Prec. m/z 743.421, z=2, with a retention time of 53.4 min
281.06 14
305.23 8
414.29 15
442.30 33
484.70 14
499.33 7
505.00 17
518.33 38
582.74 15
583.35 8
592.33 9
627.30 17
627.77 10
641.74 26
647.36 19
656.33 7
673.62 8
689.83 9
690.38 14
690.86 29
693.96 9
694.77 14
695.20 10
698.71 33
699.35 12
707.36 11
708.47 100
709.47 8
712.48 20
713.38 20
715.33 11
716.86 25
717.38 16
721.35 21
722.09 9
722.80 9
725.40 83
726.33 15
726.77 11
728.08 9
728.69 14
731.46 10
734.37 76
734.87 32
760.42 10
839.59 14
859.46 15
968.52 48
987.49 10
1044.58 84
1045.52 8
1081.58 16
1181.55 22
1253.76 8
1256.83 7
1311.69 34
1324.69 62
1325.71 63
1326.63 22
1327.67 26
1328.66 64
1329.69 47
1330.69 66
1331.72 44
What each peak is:
m/z 518.33: y4
m/z 647.36: y5
m/z 760.42: y6
m/z 859.46: y7
m/z 987.49: y8
m/z 1044.58: y9
m/z 442.30: b1
m/z 499.33: b2
m/z 627.30: b3
m/z 839.59: b5
m/z 968.52: b6
m/z 1081.58: b7
m/z 1311.69: b9
m/z 656.33: b9++
m/z 708.47: b4-H2O
m/z 414.29: a1
m/z 734.37: prec-H2O++
m/z 1045.52: y9 iso1
First choice: [TMTpro]-HGQVLELTER (99%)
Modified residues: a TMTpro tag on the N-terminus | Formula: C58[13C]7H109N17[15N]2O20 | Monoisotopic mass: 1484.8272 Da | Backbone bonds with an ion: 8 of 9 | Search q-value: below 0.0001 | Taxon: Streptomyces formicae | Observed mass: 1484.827 Da

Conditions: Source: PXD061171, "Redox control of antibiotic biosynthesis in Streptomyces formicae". organism=Streptomyces formicae. The sample: material: whole-cell biomass; medium: SFM agar; time: 5 days growth. Protein digestion was performed with trypsin. For these measurements the instrument was Orbitrap Eclipse and fragmentation was done by CID. MS2 resolution: low (0.5 m/z tolerance).